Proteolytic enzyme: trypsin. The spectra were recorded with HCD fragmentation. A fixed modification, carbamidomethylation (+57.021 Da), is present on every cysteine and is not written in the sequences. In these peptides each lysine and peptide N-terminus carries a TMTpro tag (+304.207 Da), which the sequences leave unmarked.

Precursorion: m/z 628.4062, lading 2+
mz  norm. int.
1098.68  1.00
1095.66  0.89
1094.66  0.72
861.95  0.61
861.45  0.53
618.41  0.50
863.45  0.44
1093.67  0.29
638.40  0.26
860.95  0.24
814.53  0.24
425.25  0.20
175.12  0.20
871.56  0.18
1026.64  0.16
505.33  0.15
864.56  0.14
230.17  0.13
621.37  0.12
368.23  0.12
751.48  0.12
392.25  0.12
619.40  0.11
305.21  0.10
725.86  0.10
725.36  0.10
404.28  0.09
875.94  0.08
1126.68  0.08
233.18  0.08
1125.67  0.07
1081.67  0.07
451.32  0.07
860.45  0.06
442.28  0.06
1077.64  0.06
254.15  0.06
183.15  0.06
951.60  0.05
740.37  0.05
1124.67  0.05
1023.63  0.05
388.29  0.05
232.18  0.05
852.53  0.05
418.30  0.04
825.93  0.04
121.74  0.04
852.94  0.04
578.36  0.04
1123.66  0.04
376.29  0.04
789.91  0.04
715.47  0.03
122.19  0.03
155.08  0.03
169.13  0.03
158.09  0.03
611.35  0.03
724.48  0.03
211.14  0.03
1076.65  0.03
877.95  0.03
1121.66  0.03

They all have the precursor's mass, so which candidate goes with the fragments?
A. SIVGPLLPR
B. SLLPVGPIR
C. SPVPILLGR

B

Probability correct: 0.99
Fragment ions:
y1-NH3 158.09
y1 175.12
int(PVG) 254.15
intact tag 305.21
y3-NH3 368.23
b1 392.25
y4-NH3 425.25
y4 442.28
b2 505.33
b3 618.41
parent-H2O 2+ 619.40
y6-NH3 621.37
y6 638.40
b4 715.47
y7 751.48
b5 814.53
y8 864.56
b6 871.56